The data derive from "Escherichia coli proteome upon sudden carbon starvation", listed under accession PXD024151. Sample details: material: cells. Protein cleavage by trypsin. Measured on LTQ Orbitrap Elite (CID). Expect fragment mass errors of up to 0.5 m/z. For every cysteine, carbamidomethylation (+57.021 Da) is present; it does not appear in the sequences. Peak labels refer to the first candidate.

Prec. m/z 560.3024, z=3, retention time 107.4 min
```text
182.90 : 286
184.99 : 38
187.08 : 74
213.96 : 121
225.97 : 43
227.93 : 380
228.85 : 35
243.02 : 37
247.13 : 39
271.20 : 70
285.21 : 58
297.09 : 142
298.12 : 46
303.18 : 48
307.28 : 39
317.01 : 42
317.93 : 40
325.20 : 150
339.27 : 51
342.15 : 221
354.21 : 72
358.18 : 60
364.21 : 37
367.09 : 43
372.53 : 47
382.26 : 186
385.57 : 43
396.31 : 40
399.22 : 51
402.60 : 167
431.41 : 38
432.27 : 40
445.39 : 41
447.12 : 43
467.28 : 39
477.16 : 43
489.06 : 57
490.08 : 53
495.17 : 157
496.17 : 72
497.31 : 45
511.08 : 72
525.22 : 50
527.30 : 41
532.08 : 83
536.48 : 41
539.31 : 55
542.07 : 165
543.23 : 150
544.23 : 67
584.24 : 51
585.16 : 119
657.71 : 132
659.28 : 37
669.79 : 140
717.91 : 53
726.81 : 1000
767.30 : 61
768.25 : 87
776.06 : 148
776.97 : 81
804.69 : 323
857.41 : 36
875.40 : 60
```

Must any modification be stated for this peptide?
No, there is none to report.

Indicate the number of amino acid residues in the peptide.
A total of 16 residues.

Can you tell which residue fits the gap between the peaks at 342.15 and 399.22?
For a gap of 57.07, the match is glycine (G), with residue mass 57.02.

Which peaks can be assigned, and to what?
445.39 y4+, 657.71 y6+ +PD, 669.79 y12++, 726.81 y13++ +N, 776.06 y14++ +V, 227.93 b3+ +AGV, 342.15 b4+ +N, 399.22 b5+ +G, 875.40 b9+, 325.20 b4-NH3+, 382.26 b5-NH3+, 804.69 y7+ or y15++

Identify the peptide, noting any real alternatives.
1. AGVNGLFTDFPDKAVK, 99%

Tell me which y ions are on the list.
y4, y6, y12, y13 and y14.

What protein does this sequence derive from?
Glycerophosphodiester phosphodiesterase, periplasmic (glpQ, P09394), residues 338 to 353.

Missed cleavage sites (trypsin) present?
Cleavage did not occur after K13; the total is 1.